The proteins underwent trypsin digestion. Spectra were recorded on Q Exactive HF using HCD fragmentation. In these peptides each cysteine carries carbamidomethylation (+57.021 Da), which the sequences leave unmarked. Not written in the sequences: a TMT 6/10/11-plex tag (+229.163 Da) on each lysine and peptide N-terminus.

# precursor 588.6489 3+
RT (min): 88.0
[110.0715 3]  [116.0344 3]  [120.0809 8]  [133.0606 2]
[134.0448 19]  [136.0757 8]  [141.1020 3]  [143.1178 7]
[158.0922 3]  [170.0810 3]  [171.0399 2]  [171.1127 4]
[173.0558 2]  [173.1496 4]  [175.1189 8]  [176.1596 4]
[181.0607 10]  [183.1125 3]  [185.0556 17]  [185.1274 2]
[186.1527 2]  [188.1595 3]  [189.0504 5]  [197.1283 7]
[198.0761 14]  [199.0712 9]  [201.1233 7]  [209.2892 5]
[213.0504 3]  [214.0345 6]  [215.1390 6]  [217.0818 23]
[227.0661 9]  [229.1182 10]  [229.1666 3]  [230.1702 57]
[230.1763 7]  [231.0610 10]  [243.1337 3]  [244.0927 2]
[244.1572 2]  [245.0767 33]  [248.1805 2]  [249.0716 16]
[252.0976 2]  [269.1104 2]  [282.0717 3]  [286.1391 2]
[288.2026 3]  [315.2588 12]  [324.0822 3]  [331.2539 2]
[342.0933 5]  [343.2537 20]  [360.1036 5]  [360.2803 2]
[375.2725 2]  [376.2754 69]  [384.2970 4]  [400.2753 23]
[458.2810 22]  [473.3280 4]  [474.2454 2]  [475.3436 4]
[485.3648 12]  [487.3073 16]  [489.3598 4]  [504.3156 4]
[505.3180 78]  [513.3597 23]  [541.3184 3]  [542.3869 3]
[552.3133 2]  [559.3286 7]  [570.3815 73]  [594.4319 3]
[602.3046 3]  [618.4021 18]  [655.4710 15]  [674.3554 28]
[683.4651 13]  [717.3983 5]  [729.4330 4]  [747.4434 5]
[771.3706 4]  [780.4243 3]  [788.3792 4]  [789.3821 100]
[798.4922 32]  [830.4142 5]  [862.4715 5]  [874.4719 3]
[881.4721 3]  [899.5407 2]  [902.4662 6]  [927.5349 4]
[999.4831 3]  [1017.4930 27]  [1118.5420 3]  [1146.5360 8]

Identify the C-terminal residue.
Lysine, symbol K.

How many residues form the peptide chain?
Residues: 11.

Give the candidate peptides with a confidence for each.
LDTDDLDEIEK [high, 99%]

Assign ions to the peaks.
  199.0712 internal-DT-H2O
  201.1233 internal-DL-CO
  215.1390 internal-EI-CO
  217.0818 internal-DT
  227.0661 internal-DE-H2O
  229.1182 internal-DL
  230.1702 tag ion
  231.0610 internal-DD
  243.1337 internal-EI
  244.1572 y2-H2O^2
  245.0767 internal-DE
  315.2588 a1
  343.2537 b1
  376.2754 y1
  458.2810 b2
  487.3073 y2-H2O
  505.3180 y2
  541.3184 b3-H2O
  559.3286 b3
  618.4021 y3
  674.3554 b4
  729.4330 y4-H2O
  747.4434 y4
  771.3706 b5-H2O
  789.3821 b5
  862.4715 y5
  874.4719 a6
  902.4662 b6
  999.4831 b7-H2O
  1017.4930 b7
  1118.5420 a8
  1146.5360 b8

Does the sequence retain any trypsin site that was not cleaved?
Zero.

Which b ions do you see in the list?
b1, b2, b3, b4, b5, b6, b7 and b8.